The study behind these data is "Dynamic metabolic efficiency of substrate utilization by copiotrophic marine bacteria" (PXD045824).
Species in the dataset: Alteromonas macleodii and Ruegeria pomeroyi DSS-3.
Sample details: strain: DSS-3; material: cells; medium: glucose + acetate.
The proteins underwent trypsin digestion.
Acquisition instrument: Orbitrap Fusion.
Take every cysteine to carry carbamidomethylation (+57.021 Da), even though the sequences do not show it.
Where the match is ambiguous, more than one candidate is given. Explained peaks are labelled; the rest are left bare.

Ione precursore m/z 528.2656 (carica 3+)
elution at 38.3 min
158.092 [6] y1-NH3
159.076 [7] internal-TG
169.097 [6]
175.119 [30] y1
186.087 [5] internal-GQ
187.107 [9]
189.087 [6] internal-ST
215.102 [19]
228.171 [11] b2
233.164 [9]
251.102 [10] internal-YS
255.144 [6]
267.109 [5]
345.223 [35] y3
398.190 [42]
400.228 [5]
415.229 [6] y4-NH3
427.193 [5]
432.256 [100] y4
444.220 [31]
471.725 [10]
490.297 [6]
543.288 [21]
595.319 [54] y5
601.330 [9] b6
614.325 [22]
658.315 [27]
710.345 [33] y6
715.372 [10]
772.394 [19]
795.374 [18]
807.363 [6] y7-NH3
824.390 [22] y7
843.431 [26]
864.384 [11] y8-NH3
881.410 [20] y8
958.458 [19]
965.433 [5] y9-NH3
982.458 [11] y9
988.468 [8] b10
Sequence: VKSTGQTGNDYSGIR
Confidence: 99%
Modifications: none
Chemical formula: C65H107N21O25
Mass error: +0.2 ppm
Intensity explained: 56%
Bond coverage: 9 of 14
Protein match: BNR/Asp-box repeat domain protein (SPO2210, Q5LRB9)
Residues whose order the peaks leave open: V1-K2, S3-Q6, G13-I14